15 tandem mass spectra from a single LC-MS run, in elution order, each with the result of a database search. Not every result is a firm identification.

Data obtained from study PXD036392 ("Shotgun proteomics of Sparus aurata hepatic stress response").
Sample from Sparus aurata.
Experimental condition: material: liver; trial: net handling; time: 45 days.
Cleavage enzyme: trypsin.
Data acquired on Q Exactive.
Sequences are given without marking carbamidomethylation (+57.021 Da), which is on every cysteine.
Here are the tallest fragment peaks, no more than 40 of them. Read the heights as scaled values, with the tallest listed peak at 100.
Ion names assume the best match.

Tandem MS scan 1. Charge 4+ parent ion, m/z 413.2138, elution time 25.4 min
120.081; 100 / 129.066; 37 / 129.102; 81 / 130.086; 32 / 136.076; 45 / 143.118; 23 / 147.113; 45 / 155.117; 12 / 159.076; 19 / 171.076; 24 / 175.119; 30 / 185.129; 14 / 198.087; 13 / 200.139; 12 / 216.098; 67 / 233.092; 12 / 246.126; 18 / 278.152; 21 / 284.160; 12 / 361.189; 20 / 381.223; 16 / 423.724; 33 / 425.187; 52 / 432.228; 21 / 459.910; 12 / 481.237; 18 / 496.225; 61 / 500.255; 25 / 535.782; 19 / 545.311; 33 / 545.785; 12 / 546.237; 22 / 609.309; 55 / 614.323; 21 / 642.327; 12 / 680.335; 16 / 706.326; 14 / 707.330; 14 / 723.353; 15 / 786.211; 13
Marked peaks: no ion series assigned
Peptide matches: no confident match

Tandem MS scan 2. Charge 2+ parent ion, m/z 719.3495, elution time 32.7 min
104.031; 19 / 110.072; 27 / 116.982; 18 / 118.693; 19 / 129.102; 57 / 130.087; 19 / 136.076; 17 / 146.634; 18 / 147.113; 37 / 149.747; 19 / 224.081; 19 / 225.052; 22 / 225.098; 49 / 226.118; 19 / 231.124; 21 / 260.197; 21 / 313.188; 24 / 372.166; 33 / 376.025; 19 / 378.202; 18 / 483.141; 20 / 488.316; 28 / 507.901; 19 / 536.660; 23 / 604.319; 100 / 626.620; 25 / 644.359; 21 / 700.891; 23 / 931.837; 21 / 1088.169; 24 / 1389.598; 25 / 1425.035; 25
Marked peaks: no ion series assigned
Peptide matches: no confident match

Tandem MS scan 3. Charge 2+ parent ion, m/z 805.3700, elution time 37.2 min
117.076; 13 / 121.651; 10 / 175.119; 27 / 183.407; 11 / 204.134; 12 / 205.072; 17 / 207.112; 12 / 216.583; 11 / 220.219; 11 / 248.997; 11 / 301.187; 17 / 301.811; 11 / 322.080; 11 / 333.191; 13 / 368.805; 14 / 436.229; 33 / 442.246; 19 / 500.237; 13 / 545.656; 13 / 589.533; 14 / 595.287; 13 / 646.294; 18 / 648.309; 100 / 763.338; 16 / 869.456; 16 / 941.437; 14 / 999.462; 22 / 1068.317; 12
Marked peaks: no ion series assigned
Peptide matches: unassigned

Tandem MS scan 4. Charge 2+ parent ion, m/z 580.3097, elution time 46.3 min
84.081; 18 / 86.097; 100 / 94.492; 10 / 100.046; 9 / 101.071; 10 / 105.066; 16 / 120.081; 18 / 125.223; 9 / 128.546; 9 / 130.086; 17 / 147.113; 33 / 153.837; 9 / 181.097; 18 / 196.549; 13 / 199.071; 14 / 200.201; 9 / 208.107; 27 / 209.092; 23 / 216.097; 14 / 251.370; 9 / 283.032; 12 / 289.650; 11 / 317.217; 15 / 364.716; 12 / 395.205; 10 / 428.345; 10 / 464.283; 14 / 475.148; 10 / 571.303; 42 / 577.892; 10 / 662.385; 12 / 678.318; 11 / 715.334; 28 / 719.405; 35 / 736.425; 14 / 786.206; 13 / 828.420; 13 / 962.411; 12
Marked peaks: 147.113 = y1 +K; 317.217 = y3 +GI; 464.283 = y4 +F; 662.385 = y6 +PT; 719.405 = y7 +G; 130.086 = y1-NH3; 208.107 = b2-H2O; 209.092 = b2-NH3; 678.318 = b7-H2O; 101.071 = a1; 571.303 = precursor-H2O(2+); 216.097 = internal SQ; 84.081 = imm K-NH3; 86.097 = imm L/I; 120.081 = imm F
Peptide matches:
1. QPSQGPTFGIK	probable, 85%
Molecular formula: C52H82N14O16
Mass error: +1.3 ppm
Backbone bonds with an ion: 5 of 10
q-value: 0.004
From protein: C-1-tetrahydrofolate synthase, cytoplasmic (MTHFD1, A0A671XDP8)
Residues: 410-420

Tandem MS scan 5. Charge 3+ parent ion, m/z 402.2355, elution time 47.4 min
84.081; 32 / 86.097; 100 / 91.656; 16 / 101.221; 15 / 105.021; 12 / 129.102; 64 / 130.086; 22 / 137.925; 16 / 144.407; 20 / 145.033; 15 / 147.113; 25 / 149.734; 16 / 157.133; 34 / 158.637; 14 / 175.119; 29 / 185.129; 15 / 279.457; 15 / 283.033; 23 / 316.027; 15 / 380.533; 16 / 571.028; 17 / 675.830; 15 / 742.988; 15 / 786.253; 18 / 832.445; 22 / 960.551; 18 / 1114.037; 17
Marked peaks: no ion series assigned
Peptide matches: no peptide assigned

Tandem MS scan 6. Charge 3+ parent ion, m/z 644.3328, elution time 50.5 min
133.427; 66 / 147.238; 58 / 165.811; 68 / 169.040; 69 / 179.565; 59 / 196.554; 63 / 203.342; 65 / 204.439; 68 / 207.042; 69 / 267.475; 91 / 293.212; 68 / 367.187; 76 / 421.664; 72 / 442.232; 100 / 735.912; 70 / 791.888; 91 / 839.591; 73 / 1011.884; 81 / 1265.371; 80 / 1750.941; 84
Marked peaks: no ion series assigned
Peptide matches: no reliable match

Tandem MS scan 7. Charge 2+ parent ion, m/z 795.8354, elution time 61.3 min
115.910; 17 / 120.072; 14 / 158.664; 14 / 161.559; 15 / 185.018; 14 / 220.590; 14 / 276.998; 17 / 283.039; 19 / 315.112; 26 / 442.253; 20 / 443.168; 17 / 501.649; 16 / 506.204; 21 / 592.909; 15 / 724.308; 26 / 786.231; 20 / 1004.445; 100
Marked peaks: no ion series assigned
Peptide matches: not identified

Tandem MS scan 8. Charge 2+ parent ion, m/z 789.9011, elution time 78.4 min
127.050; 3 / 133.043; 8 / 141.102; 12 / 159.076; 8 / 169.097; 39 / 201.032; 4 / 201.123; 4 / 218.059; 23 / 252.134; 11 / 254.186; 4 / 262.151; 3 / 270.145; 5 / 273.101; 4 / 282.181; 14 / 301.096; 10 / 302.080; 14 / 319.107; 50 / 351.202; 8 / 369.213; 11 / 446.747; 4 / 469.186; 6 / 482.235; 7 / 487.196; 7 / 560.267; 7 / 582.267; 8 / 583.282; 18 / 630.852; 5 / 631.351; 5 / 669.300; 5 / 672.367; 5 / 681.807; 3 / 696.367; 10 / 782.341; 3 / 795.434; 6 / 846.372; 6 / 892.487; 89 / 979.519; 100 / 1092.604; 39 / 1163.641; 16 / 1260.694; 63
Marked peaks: no ion series assigned
Peptide matches: unknown

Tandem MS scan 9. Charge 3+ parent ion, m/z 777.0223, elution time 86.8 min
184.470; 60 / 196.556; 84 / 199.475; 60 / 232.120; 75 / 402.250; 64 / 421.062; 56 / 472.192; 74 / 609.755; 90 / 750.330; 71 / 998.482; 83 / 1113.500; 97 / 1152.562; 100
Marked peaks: no ion series assigned
Peptide matches: no peptide assigned

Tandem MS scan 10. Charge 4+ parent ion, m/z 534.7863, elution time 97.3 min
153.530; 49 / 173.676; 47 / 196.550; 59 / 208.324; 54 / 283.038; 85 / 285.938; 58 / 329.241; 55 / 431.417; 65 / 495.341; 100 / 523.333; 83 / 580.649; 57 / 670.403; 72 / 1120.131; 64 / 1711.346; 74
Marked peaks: 523.333 = b5; 670.403 = b6 +F; 495.341 = a5
Peptide matches:
1. VRAPVFNPDLGVHEVDLMK	uncertain, 50%

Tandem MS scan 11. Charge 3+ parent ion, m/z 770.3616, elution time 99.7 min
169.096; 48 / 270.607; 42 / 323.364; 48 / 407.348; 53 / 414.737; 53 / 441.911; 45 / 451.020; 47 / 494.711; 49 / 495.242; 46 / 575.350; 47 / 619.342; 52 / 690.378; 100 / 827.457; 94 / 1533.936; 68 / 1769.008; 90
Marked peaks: 690.378 = y5; 169.096 = b2 +AP
Peptide matches:
1. APGQRECDYSIDNINKCIR	uncertain, 50%

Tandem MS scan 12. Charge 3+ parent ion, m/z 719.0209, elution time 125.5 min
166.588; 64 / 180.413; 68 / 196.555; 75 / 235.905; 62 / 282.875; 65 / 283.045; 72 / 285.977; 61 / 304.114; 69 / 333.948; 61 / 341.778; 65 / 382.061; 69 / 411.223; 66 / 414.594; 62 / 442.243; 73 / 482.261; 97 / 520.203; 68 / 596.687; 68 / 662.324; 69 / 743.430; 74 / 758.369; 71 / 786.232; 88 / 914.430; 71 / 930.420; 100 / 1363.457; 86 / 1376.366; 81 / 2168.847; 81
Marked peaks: no ion series assigned
Peptide matches: no peptide assigned

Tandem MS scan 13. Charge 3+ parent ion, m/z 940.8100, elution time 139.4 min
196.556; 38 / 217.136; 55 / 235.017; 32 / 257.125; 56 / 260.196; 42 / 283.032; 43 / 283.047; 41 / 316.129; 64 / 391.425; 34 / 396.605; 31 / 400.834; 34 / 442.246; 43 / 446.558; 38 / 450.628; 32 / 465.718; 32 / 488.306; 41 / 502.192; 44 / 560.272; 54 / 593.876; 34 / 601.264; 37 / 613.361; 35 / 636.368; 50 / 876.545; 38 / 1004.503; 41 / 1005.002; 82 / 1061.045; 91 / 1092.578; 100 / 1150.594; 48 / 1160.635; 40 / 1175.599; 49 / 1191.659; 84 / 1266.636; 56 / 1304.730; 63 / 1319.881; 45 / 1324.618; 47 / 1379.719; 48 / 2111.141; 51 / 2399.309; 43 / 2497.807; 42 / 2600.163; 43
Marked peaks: no ion series assigned
Peptide matches: unassigned

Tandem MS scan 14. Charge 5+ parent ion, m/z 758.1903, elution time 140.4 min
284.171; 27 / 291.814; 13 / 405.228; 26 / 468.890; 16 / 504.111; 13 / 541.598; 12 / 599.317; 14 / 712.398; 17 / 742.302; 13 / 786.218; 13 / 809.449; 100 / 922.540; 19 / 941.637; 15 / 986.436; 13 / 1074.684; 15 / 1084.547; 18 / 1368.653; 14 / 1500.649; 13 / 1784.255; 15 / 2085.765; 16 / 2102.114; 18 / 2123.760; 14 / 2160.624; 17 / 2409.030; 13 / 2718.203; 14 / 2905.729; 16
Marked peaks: 284.171 = y2 +HK; 599.317 = y5 +DSI; 712.398 = y6 +L; 809.449 = y7 +P; 405.228 = y7(2+); 922.540 = y8 +L
Peptide matches:
1. TATEEEVLHSITEVNENSSFHGLIVQLPLDSIHK	uncertain, 60%

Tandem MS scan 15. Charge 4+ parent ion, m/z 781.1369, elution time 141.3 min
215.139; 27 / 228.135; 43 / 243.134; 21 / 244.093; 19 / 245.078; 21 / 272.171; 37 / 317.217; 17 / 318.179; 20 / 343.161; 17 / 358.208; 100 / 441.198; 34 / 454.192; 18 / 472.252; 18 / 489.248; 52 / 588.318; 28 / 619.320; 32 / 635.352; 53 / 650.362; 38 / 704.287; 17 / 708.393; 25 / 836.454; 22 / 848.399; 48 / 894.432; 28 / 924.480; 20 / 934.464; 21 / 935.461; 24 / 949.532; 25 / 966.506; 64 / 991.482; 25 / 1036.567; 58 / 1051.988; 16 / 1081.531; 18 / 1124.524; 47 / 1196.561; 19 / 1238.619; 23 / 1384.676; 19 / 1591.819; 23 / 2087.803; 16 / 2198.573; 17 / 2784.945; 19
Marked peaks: 358.208 = y3 +PNK; 489.248 = y4 +M; 588.318 = y5 +V; 848.399 = y7 +EM; 215.139 = b2 +TL; 1591.819 = b13; 441.198 = internal PEVD
Peptide matches:
1. TLYETQCLVLDRVPEVDEIEMVMPNK	uncertain, 60%
Probable second peptide in the scan: SVNEALNNLFITEEDYQALR/3 at m/z 780.39, with 650.362 = y5; 894.432 = y7; 1124.524 = y9; 1384.676 = y11